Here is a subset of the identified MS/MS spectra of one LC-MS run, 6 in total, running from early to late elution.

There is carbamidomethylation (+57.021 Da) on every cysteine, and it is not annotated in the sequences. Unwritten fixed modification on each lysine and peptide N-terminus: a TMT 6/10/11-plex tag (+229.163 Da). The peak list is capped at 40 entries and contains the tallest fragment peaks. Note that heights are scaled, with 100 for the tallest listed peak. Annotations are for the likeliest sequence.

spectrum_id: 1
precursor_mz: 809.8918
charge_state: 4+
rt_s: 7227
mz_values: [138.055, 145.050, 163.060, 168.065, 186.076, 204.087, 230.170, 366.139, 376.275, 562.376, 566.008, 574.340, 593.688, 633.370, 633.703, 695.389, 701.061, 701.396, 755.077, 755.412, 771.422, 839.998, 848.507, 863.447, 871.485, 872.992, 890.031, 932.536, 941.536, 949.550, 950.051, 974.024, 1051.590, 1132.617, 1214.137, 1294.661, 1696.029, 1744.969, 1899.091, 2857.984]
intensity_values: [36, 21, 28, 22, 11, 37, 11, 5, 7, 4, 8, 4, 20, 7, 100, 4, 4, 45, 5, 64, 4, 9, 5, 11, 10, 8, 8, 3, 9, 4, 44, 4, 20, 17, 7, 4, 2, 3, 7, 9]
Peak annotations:
Y1+++	633.703
Y3+++	755.412
Y2+++	701.396
Y1++	950.051
HexNAc	204.087
HexNAc fragment	138.055
HexNAc-2H2O	168.065
Y2++	1051.590
Y3++	1132.617
Y5+++	863.447
tag ion	230.170
HexNAc-H2O	186.076
Y0+++	566.008
Y1+	1899.091
y(1)+	376.275
Y0++	848.507
HexHexNAc	366.139
b(4)+	574.340
Y5++	1294.661
Y0+	1696.029
Proposed peptide: GSLSYLN[Glycan:HexNAc2Hex7]VTRK (prob. 90%)

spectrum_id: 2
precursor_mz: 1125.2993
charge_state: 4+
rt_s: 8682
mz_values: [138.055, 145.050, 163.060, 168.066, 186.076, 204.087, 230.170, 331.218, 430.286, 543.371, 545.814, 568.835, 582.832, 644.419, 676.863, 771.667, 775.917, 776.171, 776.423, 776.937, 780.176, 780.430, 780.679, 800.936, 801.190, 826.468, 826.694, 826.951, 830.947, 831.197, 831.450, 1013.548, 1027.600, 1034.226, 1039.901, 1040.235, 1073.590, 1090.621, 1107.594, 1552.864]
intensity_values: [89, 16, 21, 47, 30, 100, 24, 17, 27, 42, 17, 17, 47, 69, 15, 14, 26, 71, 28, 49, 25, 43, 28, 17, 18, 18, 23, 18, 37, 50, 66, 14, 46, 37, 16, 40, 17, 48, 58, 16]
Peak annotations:
HexNAc	204.087
HexNAc fragment	138.055
b(4)+	644.419
Y1++++ M+2	831.450
Y1+++	1107.594
Y1++++ M+1	831.197
y(11)++	776.937
y(7)+	1090.621
HexNAc-2H2O	168.066
b(9)++	582.832
b(8)+	1027.600
Y0++++ M+1	780.430
b(3)+	543.371
Y0+++ M+1	1040.235
Y1++++	830.947
HexNAc-H2O	186.076
Y0++++ M+2	780.679
b(2)+	430.286
Y0++++	780.176
tag ion	230.170
y(12)++	826.468
y(7)++	545.814
y(7)-NH3+	1073.590
b(1)+	331.218
Y0+++	1039.901
y(11)+	1552.864
b(11)++	676.863
Proposed peptide: TVLTPATNHMGN[Glycan:HexNAc2Hex6]VTFTIPANREFK via the M+2 peak (prob. 90%)

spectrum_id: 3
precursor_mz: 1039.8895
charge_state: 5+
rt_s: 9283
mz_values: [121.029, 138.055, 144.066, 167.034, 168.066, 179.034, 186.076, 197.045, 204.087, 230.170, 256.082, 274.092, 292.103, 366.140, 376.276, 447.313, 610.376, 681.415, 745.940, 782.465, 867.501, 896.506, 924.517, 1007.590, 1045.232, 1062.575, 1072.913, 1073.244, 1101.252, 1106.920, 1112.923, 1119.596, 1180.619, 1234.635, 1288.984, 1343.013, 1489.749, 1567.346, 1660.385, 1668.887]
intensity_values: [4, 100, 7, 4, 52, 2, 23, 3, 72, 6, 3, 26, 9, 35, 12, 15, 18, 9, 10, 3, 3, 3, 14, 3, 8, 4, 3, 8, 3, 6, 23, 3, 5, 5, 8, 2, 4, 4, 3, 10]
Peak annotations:
HexNAc fragment	138.055
HexNAc	204.087
HexNAc-2H2O	168.066
HexHexNAc	366.140
Y1+++	1112.923
HexNAc-H2O	186.076
y(3)+	610.376
y(2)+	447.313
b(11)++	924.517
y(1)+	376.276
b(8)++	745.940
Y1++	1668.887
y(4)+	681.415
Y0+++	1045.232
HexNAc fragment	144.066
tag ion	230.170
Y2+++	1180.619
Y3+++	1234.635
Y0++	1567.346
b(13)++	1062.575
b(4)+	1007.590
y(5)+	782.465
b(14)++	1119.596
y(6)+	896.506
Proposed peptide: QKYELRVDLEDFENNTAYAK with an N-glycan of about 2061 Da, composition not settled, taking the precursor as the M+1 isotope peak (prob. 90%)

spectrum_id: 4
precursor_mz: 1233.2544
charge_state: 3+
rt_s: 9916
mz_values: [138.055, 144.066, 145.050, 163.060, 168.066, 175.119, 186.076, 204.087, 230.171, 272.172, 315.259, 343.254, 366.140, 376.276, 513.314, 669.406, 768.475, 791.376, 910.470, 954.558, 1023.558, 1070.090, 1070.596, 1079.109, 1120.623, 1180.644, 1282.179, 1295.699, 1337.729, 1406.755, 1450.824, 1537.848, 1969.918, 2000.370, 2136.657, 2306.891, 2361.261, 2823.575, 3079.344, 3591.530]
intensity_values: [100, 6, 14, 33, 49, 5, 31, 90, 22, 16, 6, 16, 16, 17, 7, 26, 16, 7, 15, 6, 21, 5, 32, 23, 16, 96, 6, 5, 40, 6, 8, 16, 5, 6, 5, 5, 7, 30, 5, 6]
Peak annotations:
HexNAc fragment	138.055
Y1++	1180.644
HexNAc	204.087
HexNAc-2H2O	168.066
y(12)+	1337.729
HexNAc-H2O	186.076
y(6)+	669.406
Y0++	1079.109
tag ion	230.171
y(2)+	272.172
b(1)+	343.254
y(14)+	1537.848
y(7)+	768.475
HexHexNAc	366.140
y(13)+	1450.824
y(4)+	513.314
HexNAc fragment	144.066
y(8)+	954.558
a(1)+	315.259
Y2++	1282.179
y(1)+	175.119
Proposed peptide: LN[Glycan:HexNAc2Hex7]YSLPTGQWVGVQLPR (prob. 90%)

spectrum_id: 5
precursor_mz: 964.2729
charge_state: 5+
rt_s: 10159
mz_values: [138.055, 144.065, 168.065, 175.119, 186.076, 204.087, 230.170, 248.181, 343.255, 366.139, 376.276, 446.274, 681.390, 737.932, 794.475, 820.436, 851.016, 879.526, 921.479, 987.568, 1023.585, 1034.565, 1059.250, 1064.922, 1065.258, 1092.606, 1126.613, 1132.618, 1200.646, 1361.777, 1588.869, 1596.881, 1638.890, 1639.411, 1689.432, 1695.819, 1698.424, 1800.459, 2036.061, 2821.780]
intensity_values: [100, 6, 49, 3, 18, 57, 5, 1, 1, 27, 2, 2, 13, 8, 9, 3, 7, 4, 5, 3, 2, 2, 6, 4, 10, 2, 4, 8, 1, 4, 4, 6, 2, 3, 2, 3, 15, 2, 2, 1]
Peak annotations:
HexNAc fragment	138.055
HexNAc	204.087
HexNAc-2H2O	168.065
HexHexNAc	366.139
HexNAc-H2O	186.076
Y1++	1698.424
b(10)++	681.390
Y0+++ M+1	1065.258
b(12)++	794.475
Y1+++	1132.618
b(11)++	737.932
b(13)++	851.016
HexNAc fragment	144.065
Y0++	1596.881
y(8)+	921.479
tag ion	230.170
Y0+++	1064.922
b(10)+	1361.777
b(14)++	879.526
y(1)+	175.119
y(7)+	820.436
b(16)++	987.568
y(9)+	1034.565
y(4)+	446.274
b(1)+	343.255
Proposed peptide: LSLHRPALEDLLLGSEAN[Glycan:HexNAc4Hex5]LTCTLTGLR via the M+2 peak (prob. 90%)

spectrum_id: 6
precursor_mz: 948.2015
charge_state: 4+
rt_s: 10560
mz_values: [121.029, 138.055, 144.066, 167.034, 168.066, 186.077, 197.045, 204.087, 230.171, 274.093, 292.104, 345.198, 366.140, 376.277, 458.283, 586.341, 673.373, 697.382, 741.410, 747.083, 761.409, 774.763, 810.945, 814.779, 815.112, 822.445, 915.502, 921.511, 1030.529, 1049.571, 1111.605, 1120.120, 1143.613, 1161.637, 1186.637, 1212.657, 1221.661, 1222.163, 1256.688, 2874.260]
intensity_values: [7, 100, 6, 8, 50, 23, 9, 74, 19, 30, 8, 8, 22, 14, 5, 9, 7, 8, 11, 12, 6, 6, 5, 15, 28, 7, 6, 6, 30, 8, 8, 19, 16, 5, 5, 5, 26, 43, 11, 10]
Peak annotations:
HexNAc fragment	138.055
HexNAc	204.087
HexNAc-2H2O	168.066
Y1++ M+1	1222.163
NeuAc-H2O	274.093
b(7)+	1030.529
Y1+++ M+1	815.112
Y1++	1221.661
HexNAc-H2O	186.077
HexHexNAc	366.140
tag ion	230.171
Y0++	1120.120
b(8)+	1143.613
Y1+++	814.779
y(1)+	376.277
Y0+++	747.083
b(9)+	1256.688
b(3)+	586.341
b(10)++	697.382
b(1)+	345.198
NeuAc	292.104
b(4)+	673.373
HexNAc fragment	144.066
b(11)++	761.409
b(6)+	915.502
b(2)+	458.283
b(12)++	810.945
Proposed peptide: DLQSLEDILHQVEN[Glycan:HexNAc3Hex4NeuAc1]K via the M+2 peak (prob. 90%)

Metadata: This one is from Homo sapiens. Experimental condition: material: lung tissue; clinical group: never-smoker lung adenocarcinoma without EGFR or ALK alteration; extract: tryptic peptides, high-pH reversed-phase fraction, global proteome; fraction: 12. Cleaved with trypsin. Run on Q Exactive, fragmented with HCD.